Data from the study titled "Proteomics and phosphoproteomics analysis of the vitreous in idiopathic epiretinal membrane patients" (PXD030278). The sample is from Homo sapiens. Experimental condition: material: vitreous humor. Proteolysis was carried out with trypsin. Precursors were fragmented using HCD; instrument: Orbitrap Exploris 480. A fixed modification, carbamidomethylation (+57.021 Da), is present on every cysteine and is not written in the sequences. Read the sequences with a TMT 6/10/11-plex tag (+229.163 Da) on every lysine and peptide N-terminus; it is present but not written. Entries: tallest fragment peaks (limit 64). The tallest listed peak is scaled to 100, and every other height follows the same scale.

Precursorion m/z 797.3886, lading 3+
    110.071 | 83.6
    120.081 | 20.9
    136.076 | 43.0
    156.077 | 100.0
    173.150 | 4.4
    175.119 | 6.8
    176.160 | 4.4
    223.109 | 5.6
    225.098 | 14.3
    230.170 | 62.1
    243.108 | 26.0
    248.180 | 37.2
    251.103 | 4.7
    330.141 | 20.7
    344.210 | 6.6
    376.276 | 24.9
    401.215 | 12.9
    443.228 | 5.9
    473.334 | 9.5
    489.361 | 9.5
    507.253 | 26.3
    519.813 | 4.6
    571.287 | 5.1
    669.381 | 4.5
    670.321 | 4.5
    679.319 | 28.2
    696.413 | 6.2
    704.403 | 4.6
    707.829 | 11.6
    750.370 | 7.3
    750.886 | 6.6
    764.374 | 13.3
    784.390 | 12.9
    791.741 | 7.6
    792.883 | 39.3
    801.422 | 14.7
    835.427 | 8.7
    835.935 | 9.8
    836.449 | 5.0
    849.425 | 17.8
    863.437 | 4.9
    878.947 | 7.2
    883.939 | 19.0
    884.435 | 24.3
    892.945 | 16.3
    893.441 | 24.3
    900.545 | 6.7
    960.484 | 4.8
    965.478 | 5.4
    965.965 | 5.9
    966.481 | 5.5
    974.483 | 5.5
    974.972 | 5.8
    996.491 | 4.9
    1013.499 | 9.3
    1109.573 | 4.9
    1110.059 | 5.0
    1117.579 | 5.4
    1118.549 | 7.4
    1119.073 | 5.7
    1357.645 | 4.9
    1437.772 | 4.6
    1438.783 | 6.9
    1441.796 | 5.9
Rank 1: NWRDPDQTDGLGLSYLSSH, near certain, 99%
Modified residues: only the fixed ones | Chemical formula: C101[13C]4H157N28[15N]O35 | Precursor error: -2.6 ppm | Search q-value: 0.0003 | From protein: Gelsolin (GSN, P06396) | Protein positions: 395-413 | Specificity: one end was not made by the enzyme | Order not shown by the fragments: W2-D4, P5-D6, T8-D9
Fragment assignments: {"156.077": "y1", "243.108": "y2", "330.141": "y3", "443.228": "y4", "863.437": "y8", "344.210": "b1", "801.422": "b4", "401.215": "b4++", "1013.499": "b6", "507.253": "b6++", "571.287": "b7++", "1357.645": "b9", "679.319": "b9++", "707.829": "b10++", "764.374": "b11++", "792.883": "b12++", "849.425": "b13++", "892.945": "b14++", "974.483": "b15++", "225.098": "y2-H2O", "784.390": "b4-NH3", "670.321": "b9-H2O++", "883.939": "b14-H2O++", "884.435": "b14-NH3++", "965.478": "b15-H2O++", "965.965": "b15-NH3++", "223.109": "int(SY-CO)", "251.103": "int(SY)", "110.071": "imm(H)", "136.076": "imm(Y)", "230.170": "intact tag", "893.441": "b14++ iso1"}